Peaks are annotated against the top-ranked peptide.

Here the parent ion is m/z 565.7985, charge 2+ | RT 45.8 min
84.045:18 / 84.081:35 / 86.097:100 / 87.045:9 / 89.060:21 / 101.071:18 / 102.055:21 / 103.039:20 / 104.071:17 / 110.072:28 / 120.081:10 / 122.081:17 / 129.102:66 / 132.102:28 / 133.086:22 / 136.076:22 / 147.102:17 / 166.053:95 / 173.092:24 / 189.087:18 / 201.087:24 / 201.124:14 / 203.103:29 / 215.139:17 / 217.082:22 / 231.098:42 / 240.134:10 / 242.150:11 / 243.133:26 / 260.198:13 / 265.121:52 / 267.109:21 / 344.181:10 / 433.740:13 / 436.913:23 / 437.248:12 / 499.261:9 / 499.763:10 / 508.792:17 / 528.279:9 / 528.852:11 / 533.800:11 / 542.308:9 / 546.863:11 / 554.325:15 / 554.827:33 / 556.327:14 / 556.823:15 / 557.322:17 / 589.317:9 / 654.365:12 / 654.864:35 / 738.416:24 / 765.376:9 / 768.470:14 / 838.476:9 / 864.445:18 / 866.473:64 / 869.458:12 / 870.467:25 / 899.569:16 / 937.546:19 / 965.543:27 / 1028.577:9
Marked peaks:
  166.05 y1
  265.12 y2
  243.13 b2
  528.28 b4
  738.42 b6
  866.47 b7
  433.74 b7^2+
  965.54 b8
  201.12 y2-CH4SO
  215.14 a2
  838.48 a7
  937.55 a8
  533.80 precursor-CH4SO^2+
  84.05 E-H2O immonium
  86.10 L/I immonium
  101.07 Q immonium
  102.06 E immonium
Candidate sequences:
1) IEREPLQVM[Oxidation], probability 0.99
PTMs: oxidation on M9
Chemical formula: C48H83N13O16S
Calculated mass: 1129.5801 Da
Error: +2.0 ppm
Cleavages seen: 5 of 8
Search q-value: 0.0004
Source protein: Testis-expressed protein 10 (TEX10, Q9NXF1)
Position in protein: 348-356

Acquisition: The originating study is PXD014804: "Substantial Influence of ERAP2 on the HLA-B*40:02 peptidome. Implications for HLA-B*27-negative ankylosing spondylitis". The origin of the sample is Homo sapiens. Experimental condition: strain: HMy2.C1R transfected with HLA-B*40:02; material: B lymphoblastoid cells; extract: HLA class I-bound peptides (W6/32 immunoaffinity, acid elution). Protease treatment was omitted before the peptides were measured. Note that the data were acquired on Q Exactive with HCD fragmentation.